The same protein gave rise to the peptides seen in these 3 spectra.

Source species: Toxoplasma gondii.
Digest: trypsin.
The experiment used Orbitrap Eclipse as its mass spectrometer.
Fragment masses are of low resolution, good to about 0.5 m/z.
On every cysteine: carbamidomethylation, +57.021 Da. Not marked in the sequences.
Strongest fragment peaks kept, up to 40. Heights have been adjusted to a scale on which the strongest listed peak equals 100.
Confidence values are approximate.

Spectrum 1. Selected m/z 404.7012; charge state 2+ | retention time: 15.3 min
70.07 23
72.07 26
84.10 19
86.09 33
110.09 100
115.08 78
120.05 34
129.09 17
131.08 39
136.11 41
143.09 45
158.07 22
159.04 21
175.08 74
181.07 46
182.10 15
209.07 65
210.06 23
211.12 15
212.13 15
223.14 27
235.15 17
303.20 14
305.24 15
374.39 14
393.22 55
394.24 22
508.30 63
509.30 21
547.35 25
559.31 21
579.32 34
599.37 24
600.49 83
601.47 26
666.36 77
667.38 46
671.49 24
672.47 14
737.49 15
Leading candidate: AASADAFR
Chance of being right: 0.99
Other contenders: none close
Fragment annotation:
115.08,a2+
120.05,imm(F)
143.09,b2+
158.07,y1-NH3+
175.08,y1+
305.24,y2-NH3+
393.22,y3+
508.30,y4+
509.30,y4+ isotope
579.32,y5+
666.36,y6+
737.49,y7+

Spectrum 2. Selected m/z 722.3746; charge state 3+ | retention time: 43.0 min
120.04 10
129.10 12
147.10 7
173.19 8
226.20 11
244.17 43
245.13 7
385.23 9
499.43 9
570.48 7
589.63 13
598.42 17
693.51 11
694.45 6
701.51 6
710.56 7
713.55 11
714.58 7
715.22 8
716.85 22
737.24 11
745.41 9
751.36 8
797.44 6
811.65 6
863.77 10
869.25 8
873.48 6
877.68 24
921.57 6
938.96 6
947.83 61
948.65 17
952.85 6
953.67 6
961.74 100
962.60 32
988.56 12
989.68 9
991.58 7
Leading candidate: RIDNVFQDGEAARPPSPAPK
Chance of being right: 0.99
Other contenders: none close
Fragment annotation:
120.04,imm(F)
129.10,a1+ or y1-H2O+
147.10,y1+
226.20,y2-H2O+
244.17,y2+
385.23,b3+
499.43,y5+ or b4+
570.48,a5+
589.63,y12++
598.42,b5+
693.51,y7+
694.45,y7+ isotope
716.85,prec-H2O+++
737.24,b13++
745.41,b6+
873.48,b7+
877.68,b16++
961.74,b18++
988.56,b8+
989.68,b8+ isotope
991.58,y10+

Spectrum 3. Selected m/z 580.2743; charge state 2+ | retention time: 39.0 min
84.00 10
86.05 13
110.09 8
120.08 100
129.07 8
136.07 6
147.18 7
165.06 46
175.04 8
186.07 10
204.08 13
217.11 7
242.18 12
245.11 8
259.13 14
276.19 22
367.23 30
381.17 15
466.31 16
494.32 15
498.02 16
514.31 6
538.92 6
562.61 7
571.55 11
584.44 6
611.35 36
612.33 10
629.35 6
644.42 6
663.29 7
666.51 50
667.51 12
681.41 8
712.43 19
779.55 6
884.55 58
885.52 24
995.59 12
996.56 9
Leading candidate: FQGDTPFYGK
Chance of being right: 0.99
Other contenders: none close
Fragment annotation:
129.07,y1-H2O+
136.07,imm(Y)
147.18,y1+
186.07,y2-H2O+
204.08,y2+
259.13,b2-NH3+
276.19,b2+
367.23,y3+
498.02,y9-H2O++
514.31,y4+
571.55,prec-H2O++
611.35,y5+
612.33,y5+ isotope
629.35,b6-NH3+
712.43,y6+
884.55,y8+
885.52,y8+ isotope
995.59,y9-NH3+ or b9-H2O+

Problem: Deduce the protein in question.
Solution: Uncharacterized protein (TGME49_278720, S8G199).

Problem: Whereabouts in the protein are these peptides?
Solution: FQGDTPFYGK (167-176), AASADAFR (357-364), RIDNVFQDGEAARPPSPAPK (493-512).

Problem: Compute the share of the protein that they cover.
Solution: Of 655 residues, they cover 38 (6%).